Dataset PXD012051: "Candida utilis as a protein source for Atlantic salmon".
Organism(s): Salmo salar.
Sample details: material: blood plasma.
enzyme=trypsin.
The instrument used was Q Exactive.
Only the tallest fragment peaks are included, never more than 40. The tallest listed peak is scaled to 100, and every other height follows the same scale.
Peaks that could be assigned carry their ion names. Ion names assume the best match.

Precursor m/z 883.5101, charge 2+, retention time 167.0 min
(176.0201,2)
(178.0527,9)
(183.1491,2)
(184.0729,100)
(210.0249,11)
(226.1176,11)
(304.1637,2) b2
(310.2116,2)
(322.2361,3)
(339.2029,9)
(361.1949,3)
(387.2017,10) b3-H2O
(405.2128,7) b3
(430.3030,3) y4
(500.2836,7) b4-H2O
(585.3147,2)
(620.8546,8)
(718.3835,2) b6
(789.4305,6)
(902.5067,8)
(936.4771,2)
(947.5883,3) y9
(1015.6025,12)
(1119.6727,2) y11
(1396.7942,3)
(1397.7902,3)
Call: (+43.01)-LFTLEATGYALLALVK - 0.40
Measured neutral mass: 1765.006 Da